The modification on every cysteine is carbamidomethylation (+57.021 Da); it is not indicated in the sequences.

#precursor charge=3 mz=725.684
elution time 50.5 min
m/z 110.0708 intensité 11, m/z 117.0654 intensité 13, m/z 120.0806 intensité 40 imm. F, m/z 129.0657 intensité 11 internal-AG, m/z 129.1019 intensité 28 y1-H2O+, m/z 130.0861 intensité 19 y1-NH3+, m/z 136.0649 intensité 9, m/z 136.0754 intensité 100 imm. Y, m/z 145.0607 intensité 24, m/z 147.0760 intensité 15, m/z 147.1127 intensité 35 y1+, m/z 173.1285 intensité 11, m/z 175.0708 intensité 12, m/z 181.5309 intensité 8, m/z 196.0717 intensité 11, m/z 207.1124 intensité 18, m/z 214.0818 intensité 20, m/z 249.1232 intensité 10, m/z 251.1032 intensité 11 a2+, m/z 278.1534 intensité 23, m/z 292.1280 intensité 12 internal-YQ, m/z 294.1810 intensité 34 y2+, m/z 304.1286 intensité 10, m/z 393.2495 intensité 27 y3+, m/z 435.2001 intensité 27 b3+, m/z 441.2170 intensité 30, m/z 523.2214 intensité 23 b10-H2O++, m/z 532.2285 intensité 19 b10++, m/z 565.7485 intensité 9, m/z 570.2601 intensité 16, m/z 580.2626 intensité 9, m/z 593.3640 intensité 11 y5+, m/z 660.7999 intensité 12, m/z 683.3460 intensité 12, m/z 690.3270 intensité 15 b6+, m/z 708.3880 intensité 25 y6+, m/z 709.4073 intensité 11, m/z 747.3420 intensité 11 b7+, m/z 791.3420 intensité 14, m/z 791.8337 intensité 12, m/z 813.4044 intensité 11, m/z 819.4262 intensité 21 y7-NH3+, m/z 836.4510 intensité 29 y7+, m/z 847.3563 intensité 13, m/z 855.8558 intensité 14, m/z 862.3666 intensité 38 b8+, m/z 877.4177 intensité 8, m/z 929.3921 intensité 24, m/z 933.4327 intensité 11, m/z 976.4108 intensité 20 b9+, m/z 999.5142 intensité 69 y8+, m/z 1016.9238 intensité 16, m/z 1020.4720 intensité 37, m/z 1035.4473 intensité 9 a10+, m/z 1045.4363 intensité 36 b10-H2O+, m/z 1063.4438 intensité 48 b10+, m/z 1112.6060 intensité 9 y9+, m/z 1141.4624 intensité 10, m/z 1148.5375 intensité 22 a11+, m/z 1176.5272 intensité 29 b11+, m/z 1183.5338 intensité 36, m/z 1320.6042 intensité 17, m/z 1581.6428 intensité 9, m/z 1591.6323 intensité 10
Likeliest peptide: DYRPSAGN[Deamidated]NSLYQDTVVFK [confident, 98%]
Elemental formula: C96H143N25O33 | Monoisotopic mass: 2174.0280 Da | Backbone bonds with an ion: 13 of 18 | Observed mass: 2174.030 Da

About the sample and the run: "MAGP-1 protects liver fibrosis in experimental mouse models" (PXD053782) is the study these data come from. The sample originates from Mus musculus. The study asks how loss of the microfibril protein MFAP-2 affects the extracellular matrix in fibrotic mouse liver. Livers from Mfap2 knockout mice and wild-type littermates, both given carbon tetrachloride (CCl4) for 8 weeks, were decellularized, and the insoluble matrisome of the scaffolds was compared by label-free proteomics. Sample conditions: material: liver extracellular matrix scaffold; genotype: wild type (Mfap2+/+ littermate); treatment: carbon tetrachloride (CCl4) injection; time: 8 weeks of CCl4; extract: decellularized insoluble matrix, in-solution digest. Protein cleavage by trypsin. Instrument used: LTQ Orbitrap Elite. Fragmentation used: HCD.